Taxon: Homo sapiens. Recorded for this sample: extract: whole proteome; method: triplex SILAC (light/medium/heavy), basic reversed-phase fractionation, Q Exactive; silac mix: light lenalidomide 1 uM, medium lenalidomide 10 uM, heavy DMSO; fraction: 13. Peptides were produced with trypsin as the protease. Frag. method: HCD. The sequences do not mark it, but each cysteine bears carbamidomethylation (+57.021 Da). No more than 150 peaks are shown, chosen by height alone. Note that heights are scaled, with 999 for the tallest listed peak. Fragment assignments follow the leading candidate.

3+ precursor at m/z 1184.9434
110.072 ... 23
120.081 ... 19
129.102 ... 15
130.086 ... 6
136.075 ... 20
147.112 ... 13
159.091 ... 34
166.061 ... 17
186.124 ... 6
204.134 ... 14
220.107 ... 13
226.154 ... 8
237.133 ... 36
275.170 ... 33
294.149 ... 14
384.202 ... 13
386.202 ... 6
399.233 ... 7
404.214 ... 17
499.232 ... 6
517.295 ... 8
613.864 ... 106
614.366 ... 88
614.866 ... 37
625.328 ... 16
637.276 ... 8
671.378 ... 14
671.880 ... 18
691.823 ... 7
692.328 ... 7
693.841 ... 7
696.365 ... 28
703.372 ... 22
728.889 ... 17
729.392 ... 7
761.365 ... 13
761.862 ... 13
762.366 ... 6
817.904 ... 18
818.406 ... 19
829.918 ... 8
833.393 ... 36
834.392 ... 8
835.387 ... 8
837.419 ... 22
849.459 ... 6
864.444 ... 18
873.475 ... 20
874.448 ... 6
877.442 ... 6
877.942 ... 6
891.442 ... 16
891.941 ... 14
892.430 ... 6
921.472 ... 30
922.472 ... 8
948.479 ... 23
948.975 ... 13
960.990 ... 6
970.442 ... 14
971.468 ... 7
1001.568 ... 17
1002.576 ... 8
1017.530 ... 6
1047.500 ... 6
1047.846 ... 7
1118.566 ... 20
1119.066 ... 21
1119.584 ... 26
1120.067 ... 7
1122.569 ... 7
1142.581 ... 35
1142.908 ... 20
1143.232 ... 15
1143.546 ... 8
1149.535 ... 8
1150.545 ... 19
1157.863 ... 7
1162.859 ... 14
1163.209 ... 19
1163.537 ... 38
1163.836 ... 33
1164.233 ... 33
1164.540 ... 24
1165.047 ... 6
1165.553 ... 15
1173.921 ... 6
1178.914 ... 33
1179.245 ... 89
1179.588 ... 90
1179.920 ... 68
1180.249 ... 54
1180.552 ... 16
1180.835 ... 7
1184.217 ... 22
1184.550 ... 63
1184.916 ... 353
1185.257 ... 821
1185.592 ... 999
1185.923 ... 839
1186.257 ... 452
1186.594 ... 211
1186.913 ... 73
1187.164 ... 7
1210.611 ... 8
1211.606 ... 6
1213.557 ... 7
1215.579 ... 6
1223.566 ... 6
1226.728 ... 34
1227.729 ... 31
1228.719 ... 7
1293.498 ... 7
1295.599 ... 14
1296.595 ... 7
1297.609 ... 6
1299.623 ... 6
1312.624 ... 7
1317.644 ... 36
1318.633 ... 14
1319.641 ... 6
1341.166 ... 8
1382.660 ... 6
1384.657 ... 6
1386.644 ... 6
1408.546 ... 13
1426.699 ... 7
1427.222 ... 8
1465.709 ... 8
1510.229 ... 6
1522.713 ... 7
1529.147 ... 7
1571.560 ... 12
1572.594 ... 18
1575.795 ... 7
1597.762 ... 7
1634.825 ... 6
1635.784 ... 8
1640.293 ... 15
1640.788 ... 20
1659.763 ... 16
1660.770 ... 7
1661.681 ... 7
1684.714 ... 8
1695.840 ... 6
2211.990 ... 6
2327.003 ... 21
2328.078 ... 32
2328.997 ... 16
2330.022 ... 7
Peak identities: 120.081 (imm. F), 129.102 (y(1)-H2O), 130.086 (y(1)-NH3), 147.112 (y(1)), 159.091 (imm. W), 186.124 (y(2)-H2O), 204.134 (y(2)), 226.154 (internal PK), 275.170 (y(3)), 386.202 (y(4)-H2O), 399.233 (b(3)), 404.214 (y(4)), 517.295 (y(5)), 613.864 (y(11)++), 614.366 (y(11)++ iso1), 614.866 (y(11)++ iso2), 625.328 (b(5)), 671.378 (y(12)++), 671.880 (y(12)++ iso1), 696.365 (b(6)), 703.372 (y(6)), 728.889 (y(13)++), 729.392 (y(13)++ iso1), 761.365 (b(15)++), 761.862 (b(15)++ iso1), 762.366 (b(15)++ iso2), 817.904 (b(16)++), 818.406 (b(16)++ iso1), 829.918 (y(15)++), 864.444 (b(8)), 873.475 (y(8)), 891.442 (b(17)++), 891.941 (b(17)++ iso1), 921.472 (b(9)), 922.472 (b(9) iso1), 1001.568 (y(9)), 1002.576 (y(9) iso1), 1118.566 (y(20)++), 1119.066 (y(20)++ iso1), 1178.914 (precursor-H2O+++), 1179.245 (precursor-NH3+++), 1179.588 (precursor-NH3+++ iso1), 1179.920 (precursor-NH3+++ iso2), 1180.249 (precursor-NH3+++ iso3), 1210.611 (y(22)-H2O++), 1226.728 (y(11)), 1227.729 (y(11) iso1), 1299.623 (b(13)-H2O), 1317.644 (b(13)), 1510.229 (b(28)-NH3++), 1634.825 (b(16))
Shortlist:
- ERIPEAPAGPPSDFGLFLSDDDPKKGIWLEAGK: strong, 90%
Modified residues: none; Precursor mass error: +4.1 ppm; Source protein: Talin-1 (TLN1, Q9Y490); Location: 34-66; Measured neutral mass: 3551.808 Da